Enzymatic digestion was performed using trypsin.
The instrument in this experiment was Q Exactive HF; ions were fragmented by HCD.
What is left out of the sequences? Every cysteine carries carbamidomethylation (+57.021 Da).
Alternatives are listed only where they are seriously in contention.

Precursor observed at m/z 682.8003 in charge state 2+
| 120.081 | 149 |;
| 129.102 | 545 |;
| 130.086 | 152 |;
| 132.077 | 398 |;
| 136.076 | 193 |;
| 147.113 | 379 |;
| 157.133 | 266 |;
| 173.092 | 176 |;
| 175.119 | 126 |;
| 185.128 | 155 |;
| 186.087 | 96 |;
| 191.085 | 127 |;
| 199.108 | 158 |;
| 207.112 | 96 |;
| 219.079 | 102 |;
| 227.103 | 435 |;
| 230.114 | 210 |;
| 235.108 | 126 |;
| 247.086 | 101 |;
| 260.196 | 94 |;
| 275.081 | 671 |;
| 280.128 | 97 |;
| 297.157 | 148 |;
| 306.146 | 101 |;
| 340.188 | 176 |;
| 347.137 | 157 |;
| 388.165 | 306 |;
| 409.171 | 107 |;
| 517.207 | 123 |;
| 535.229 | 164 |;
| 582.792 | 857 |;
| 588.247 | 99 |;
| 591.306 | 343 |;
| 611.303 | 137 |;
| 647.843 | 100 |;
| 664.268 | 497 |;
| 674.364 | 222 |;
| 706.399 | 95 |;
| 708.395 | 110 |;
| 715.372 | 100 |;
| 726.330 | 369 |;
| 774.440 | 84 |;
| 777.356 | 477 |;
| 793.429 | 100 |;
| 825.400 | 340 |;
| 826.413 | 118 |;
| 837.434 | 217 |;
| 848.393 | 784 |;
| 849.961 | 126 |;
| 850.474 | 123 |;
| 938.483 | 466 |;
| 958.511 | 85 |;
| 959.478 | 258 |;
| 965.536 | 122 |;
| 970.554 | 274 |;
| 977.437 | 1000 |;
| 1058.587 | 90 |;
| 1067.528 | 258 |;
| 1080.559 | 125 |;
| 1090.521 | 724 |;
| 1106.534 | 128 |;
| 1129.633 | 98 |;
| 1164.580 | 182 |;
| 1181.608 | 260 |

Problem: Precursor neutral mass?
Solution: That works out to 1363.586 Da: (m/z − 1.00728) × 2.

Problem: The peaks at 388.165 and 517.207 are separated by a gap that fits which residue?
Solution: The observed gap, 129.042, agrees with the residue mass of glutamate (E), 129.043.

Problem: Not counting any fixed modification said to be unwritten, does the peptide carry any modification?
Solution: No, there is none to report.

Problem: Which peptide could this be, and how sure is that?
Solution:
* NCLEAIEECAR (99%)

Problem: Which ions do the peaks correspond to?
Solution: 175.119 is y1; 247.086 is a2; 275.081 is b2; 388.165 is b3; 517.207 is b4; 535.229 is y4; 588.247 is b5; 664.268 is y5; 777.356 is y6; 848.393 is y7; 977.437 is y8; 1090.521 is y9
Probably mixed in: ALTDKETAEFLK, charge 2, m/z 683.37; its peaks: 147.113 is y1; 185.128 is b2; 260.196 is y2; 708.395 is y6; 837.434 is y7; 965.536 is y8; 1080.559 is y9; 1106.534 is b10; 1181.608 is y10